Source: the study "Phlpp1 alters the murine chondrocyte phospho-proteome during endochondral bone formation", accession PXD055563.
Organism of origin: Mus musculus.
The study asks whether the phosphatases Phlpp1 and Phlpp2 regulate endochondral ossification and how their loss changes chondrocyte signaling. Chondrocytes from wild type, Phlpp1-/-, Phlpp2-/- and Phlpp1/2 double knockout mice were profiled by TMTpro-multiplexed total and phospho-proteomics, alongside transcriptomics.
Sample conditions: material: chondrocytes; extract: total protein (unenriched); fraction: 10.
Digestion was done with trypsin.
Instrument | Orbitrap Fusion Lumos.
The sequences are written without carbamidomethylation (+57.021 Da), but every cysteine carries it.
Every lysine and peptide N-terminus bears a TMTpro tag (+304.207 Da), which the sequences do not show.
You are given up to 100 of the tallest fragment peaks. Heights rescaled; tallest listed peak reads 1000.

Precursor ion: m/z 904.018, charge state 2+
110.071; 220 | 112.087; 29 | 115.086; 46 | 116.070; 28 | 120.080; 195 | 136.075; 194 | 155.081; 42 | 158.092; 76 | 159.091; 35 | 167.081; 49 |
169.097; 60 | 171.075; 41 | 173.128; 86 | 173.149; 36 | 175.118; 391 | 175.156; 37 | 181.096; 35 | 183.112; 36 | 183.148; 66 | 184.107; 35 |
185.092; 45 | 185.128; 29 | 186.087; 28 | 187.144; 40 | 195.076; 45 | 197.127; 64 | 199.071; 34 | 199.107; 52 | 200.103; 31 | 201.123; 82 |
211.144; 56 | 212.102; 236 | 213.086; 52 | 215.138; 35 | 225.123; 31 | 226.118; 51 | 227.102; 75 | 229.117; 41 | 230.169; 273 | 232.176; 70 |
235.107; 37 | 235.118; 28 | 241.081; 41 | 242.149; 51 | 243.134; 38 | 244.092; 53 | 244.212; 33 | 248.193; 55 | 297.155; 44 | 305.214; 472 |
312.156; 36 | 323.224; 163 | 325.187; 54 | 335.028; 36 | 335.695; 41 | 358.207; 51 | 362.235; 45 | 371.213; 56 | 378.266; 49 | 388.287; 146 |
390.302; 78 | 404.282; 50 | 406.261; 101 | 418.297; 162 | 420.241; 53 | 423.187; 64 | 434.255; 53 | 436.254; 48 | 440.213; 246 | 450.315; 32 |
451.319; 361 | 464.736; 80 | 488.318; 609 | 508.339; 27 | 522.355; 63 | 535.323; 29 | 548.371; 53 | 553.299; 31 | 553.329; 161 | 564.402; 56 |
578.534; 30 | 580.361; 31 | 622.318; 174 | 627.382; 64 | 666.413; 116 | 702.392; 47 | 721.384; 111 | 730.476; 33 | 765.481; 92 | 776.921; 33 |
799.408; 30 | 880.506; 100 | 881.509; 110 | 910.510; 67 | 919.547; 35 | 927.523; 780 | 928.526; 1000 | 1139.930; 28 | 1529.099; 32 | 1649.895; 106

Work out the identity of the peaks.
175.118: y1, 488.318: y4, 927.523: y8, 406.261: b1, 553.329: b2, 666.413: b3, 765.481: b4, 880.506: b5, 158.092: y1-NH3, 358.207: y3-NH3, 535.323: b2-H2O, 378.266: a1, 312.156: internal VDP, 325.187: internal PNL, 440.213: internal DPNL, 553.299: internal PNLDL, 112.087: R-NH3 immonium, 120.080: F immonium, 305.214: whole tag, 881.509: b5+i

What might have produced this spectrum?
TFLVDPNLDLSIR
P(correct): 99%

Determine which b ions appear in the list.
b1, b2, b3, b4 and b5.

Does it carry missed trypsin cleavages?
No missed sites.